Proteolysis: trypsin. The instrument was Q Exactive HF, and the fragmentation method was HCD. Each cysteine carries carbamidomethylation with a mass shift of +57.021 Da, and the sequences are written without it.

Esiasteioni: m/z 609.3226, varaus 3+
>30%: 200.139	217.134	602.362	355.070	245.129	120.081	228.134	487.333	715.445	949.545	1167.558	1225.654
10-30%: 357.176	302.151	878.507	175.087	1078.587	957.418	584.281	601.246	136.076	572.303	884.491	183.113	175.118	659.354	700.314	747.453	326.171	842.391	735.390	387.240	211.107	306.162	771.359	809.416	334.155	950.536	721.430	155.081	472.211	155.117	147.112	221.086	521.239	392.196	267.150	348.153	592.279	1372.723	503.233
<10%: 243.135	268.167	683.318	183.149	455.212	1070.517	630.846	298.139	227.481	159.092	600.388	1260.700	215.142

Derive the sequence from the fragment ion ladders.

At charge 3+, a precursor m/z of 609.3226 gives a neutral mass of 1824.946 Da.

With water plus a proton (19.018) as the starting point, the y ladder from the C-terminus reads:
y1 147.112: +128.094 = K
y 487.333: +340.221 = a gap, left open
y 602.362: +115.029 = tentatively D
y 715.445: +113.083 = L/I
y 878.507: +163.062 = Y
y 949.545: +71.038 = A
y 1078.587: +129.042 = E
y 1225.654: +147.067 = F
y 1372.723: +147.069 = F
Last y -> MH+ (whole peptide): 453.23 = a gap, left open

Stepping through the b ions from the N-terminus, beginning from a proton (1.007):
b2 228.134: +227.127 = possibly A + R, or L/I + N, or Q + V (order not shown)
b3 357.176: +129.042 = E

From b 357.176, y 1372.723 and the neutral mass: 97.06 = P

So far the sequence reads (227.127 Da)EPFFEAYL(115.029 Da)(340.221 Da)K, with masses in place of the unread parts. Any L could be I.

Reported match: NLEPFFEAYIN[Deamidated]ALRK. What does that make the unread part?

NL weighs 227.127, for the gap of 227.127.
N[Deamidated] weighs 115.027, for the gap of 115.029.
ALR weighs 340.222, for the gap of 340.221.
The peptide's calculated mass is 1824.941 Da.

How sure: confident, 99%
Fragment ions:
* 147.112 = y1
* 487.333 = y4
* 602.362 = y5
* 715.445 = y6
* 878.507 = y7
* 949.545 = y8
* 1078.587 = y9
* 1225.654 = y10
* 1372.723 = y11
* 735.390 = y12 2+
* 228.134 = b2
* 357.176 = b3
* 211.107 = b2-NH3
* 200.139 = a2
* 217.134 = int. PF-CO
* 243.135 = int. LE
* 245.129 = int. PF
* 348.153 = int. FEA
* 392.196 = int. PFF
* 521.239 = int. EPFF
* 592.279 = int. PFFEA
* 120.081 = imm F
* 136.076 = imm Y